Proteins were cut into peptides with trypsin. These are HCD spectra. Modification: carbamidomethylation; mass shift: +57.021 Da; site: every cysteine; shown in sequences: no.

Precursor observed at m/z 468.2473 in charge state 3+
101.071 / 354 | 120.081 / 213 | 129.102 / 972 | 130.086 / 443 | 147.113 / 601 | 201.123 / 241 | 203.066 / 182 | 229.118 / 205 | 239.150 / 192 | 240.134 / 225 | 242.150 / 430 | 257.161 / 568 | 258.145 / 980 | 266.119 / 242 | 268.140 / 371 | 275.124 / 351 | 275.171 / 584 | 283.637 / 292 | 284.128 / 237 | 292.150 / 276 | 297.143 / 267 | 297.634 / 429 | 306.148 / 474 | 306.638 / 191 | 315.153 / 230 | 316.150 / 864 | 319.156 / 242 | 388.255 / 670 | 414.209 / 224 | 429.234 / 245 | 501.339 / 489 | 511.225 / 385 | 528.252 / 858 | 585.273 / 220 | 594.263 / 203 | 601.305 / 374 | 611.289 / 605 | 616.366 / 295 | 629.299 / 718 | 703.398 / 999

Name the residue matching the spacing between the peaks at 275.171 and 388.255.
The difference is 113.084, which corresponds to leucine or isoleucine (L/I), residue mass 113.084.

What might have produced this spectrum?
QRENTASDILQK
Match probability: 99%

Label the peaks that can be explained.
101.07 -> a1, 129.10 -> y1-H2O, 130.09 -> y1-NH3, 147.11 -> y1, 201.12 -> internal DI-CO, 203.07 -> internal SD, 229.12 -> internal DI, 242.15 -> internal LQ, 257.16 -> y2-H2O, 258.15 -> y2-NH3, 268.14 -> b2-NH3, 275.17 -> y2, 306.15 -> b5-H2O++, 306.64 -> b5-NH3++, 315.15 -> b5++, 316.15 -> internal SDI, 388.26 -> y3, 414.21 -> b3, 429.23 -> internal SDIL, 501.34 -> y4, 511.23 -> b4-NH3, 528.25 -> b4, 601.31 -> a5, 611.29 -> b5-H2O, 616.37 -> y5, 629.30 -> b5, 703.40 -> y6